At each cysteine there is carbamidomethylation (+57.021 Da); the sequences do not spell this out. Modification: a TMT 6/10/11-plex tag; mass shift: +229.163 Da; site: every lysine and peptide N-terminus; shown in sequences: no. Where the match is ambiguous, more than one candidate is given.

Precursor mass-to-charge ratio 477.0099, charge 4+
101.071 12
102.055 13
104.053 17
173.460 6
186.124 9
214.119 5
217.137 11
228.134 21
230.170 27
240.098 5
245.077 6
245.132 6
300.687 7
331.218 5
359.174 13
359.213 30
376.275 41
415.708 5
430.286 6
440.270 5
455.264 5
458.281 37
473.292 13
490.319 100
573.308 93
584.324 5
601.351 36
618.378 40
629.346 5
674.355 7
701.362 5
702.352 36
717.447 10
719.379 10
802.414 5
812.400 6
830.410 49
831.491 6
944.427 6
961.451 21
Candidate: EVDEQMLNVQNK
Conf.: 99%
PTMs: only the fixed ones | Precursor error: +1.4 ppm | Matched intensity: 94% | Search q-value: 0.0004
Peak identities: Imm-Q = 101.071, Imm-E = 102.055, Imm-M = 104.053, NV-CO internal = 186.124, NV internal = 214.119, ML-CO internal = 217.137, LN internal = 228.134, intact tag = 230.170, DE internal = 245.077, ML internal = 245.132, a1 = 331.218, MLN internal = 359.174, b1 = 359.213, y1 = 376.275, a2 = 430.286, b2-H2O = 440.270, LNVQ internal = 455.264, b2 = 458.281, y2-NH3 = 473.292, y2 = 490.319, b3 = 573.308, y3-NH3 = 601.351, y3 = 618.378, a4 = 674.355, b4 = 702.352, y4 = 717.447, a5 = 802.414, b5-H2O = 812.400, b5 = 830.410, y5 = 831.491, b6-NH3 = 944.427, b6 = 961.451

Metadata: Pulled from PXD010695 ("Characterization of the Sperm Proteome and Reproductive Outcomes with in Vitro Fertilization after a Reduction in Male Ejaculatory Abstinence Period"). The sample originates from Homo sapiens. Protein digestion was performed with trypsin. Instrument: Orbitrap Fusion, HCD.